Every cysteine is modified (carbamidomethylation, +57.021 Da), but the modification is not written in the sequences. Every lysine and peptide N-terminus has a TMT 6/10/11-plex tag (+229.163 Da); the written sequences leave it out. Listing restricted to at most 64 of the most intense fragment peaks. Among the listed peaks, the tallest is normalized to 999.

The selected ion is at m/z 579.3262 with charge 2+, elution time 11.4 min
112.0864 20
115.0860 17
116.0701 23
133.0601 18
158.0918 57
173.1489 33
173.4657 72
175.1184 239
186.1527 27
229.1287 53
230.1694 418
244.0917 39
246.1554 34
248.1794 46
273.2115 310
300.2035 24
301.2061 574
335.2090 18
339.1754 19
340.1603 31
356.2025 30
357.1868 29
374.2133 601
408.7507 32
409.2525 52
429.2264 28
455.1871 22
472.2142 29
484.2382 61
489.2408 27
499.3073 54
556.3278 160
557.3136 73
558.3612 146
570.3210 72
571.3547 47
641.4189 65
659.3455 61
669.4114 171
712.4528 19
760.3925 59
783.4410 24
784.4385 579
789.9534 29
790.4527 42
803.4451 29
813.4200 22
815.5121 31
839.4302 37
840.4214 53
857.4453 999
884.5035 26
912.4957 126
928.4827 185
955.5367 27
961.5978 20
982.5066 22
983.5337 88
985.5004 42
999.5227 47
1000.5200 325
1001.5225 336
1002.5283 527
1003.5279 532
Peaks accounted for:
857.4453	y8
374.2133	y3
784.4385	b6
301.2061	b1
230.1694	whole tag
273.2115	a1
175.1184	y1
669.4114	b5
556.3278	b4
912.4957	b7
983.5337	b8
570.3210	prec-H2O++
641.4189	a5
484.2382	int(PTGLD)
659.3455	y6
760.3925	y7
158.0918	y1-NH3
499.3073	b3
229.1287	y2-NH3
840.4214	y8-NH3
244.0917	int(DQ)
839.4302	y8-H2O
246.1554	y2
356.2025	y3-H2O
357.1868	y3-NH3
472.2142	y4-NH3
429.2264	y8++
489.2408	y4
955.5367	a8
884.5035	a7
112.0864	Imm-R-NH3
Match: APTGLDQAR
Confidence: very high, 99%
Elemental formula: C46[13C]4H85N14[15N]O16
Mass error: -2.1 ppm
Bond coverage: 8 of 8
From protein: Fatty acid synthase subunit beta (CTHT_0037750, G0S867)
Organism: Chaetomium thermophilum

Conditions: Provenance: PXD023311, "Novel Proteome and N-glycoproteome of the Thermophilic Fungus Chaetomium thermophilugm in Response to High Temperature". The sample comes from Thermochaetoides thermophila. Recorded for this sample: strain: CGMCC 3.17990; material: mycelium; medium: CCM medium; time: 3 days growth; temperature: 30, 50 and 55 °C mixed in one TMT set; fraction: 17. Digested with trypsin. Tandem mass spectra were obtained on Q Exactive Plus by means of HCD fragmentation.